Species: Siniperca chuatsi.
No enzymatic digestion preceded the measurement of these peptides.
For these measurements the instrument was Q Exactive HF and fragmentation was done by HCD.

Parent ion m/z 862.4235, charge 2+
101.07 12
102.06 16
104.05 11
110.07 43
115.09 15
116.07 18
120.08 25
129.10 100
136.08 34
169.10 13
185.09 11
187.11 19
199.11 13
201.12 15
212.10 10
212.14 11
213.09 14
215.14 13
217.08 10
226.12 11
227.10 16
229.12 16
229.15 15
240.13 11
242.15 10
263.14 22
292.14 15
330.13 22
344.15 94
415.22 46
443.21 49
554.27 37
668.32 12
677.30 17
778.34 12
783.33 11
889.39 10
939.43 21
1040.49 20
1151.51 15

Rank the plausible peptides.
1. LDDVIQTGVDNPGHPF (prob. 99%)

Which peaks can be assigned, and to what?
| m/z | ion |
|---|---|
| 101.07 | imm Q |
| 110.07 | imm H |
| 120.08 | imm F |
| 201.12 | a2 |
| 212.10 | int NP |
| 229.12 | b2 |
| 242.15 | int IQ |
| 263.14 | y2 |
| 292.14 | int PGH |
| 330.13 | int DDV |
| 344.15 | b3 |
| 415.22 | a4 |
| 443.21 | b4 |
| 554.27 | y5 |
| 668.32 | y6 |
| 783.33 | y7 |
| 939.43 | y9 |
| 1040.49 | y10 |
| 1151.51 | y11-NH3 |

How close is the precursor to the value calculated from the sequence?
By calculation the m/z is 862.4179, which means an error of +6.5 ppm.

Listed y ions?
y2, y5, y6, y7, y9 and y10.